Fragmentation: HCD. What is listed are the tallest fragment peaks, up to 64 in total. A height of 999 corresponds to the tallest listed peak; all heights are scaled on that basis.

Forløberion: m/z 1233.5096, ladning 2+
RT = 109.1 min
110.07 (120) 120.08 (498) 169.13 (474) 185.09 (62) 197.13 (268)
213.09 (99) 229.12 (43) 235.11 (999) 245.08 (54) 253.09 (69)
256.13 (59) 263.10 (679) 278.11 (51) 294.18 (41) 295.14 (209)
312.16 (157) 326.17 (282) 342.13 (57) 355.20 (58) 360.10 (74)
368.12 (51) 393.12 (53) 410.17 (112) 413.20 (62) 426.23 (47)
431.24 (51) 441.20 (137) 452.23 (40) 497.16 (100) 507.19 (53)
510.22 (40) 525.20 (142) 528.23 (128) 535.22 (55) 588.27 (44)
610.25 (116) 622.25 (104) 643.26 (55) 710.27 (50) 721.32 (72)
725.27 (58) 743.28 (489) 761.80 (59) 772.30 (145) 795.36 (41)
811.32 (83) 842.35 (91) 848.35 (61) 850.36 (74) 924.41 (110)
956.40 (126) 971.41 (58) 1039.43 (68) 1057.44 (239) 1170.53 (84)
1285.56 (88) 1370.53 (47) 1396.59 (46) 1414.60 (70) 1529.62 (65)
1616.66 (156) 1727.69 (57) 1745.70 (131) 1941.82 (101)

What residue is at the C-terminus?
Aspartate (D)

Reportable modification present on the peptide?
No.

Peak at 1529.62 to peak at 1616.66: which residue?
Here the gap is 87.04, a match for serine (S) with its residue mass of 87.03.

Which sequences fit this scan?
  DFFDPVESDEDITNVHDDELD [confident, 99%]

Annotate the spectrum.
235.11 is a2 | 263.10 is b2 | 120.08 is imm F | 743.28 is y6 | 169.13 is PV-CO internal | 326.17 is PVE internal | 197.13 is PV internal | 1057.44 is y9 | 312.16 is DPV internal | 1616.66 is y14 | 525.20 is b4 | 441.20 is DPVE internal | 1745.70 is y15 | 528.23 is PVESD internal | 956.40 is y8 | 110.07 is imm H | 410.17 is b3 | 622.25 is b5 | 1941.82 is y17 | 497.16 is HDDE internal | 213.09 is DP internal | 842.35 is y7 | 1285.56 is y11 | 1170.53 is y10 | 850.36 is b7 | 360.10 is DED internal | 721.32 is b6 | 1414.60 is y12 | 253.09 is HD internal | 1039.43 is y9-H2O | 1529.62 is y13 | 185.09 is DP-CO internal | 413.20 is PVES internal | 725.27 is y6-H2O | 971.41 is y17^2 | 1727.69 is y15-H2O | 245.08 is DE internal | 507.19 is b4-H2O | 368.12 is HDD internal | 1396.59 is y12-H2O | 229.12 is y2-H2O | 452.23 is TNVH internal